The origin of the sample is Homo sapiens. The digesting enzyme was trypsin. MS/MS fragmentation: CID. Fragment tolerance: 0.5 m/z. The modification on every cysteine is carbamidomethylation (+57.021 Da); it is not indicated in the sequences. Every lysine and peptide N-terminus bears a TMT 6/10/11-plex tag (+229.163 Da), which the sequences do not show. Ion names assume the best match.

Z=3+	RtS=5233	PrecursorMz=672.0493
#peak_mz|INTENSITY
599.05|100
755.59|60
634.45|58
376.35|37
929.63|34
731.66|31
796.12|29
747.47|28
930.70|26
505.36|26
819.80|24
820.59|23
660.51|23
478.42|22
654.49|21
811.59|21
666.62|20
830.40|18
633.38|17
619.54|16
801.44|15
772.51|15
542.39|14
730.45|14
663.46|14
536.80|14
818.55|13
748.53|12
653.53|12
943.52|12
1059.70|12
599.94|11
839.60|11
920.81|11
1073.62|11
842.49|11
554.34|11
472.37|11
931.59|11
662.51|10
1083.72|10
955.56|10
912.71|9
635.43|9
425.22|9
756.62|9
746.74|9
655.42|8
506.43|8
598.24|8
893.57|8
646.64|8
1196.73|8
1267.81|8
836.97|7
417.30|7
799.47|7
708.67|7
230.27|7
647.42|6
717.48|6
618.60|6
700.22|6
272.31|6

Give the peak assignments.
376.35: y1, 478.42: b6^2+, 505.36: y2, 506.43: y2 isotope, 542.39: b7^2+, 599.05: b8^2+, 633.38: y3, 634.45: b9^2+, 730.45: y4-17, 746.74: b11-18^2+, 747.47: y4, 748.53: y4 isotope, 755.59: b11^2+, 801.44: y5-17, 818.55: y5, 842.49: b5, 955.56: b6, 1059.70: y7, 1083.72: b7, 1196.73: b8, 1267.81: b9

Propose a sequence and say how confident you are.
NLQEQLQLANQEK (firm, 99%)

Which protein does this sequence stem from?
Sodium channel and clathrin linker 1 (SCLT1, Q96NL6), residues 132 to 144.

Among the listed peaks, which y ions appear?
y1, y2, y3, y4, y5 and y7.

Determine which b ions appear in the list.
b5, b6, b7, b8, b9 and b11.

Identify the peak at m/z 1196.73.
Peak at m/z 1196.73, assigned b8: the first 8 residues (NLQEQLQL), charge 1+.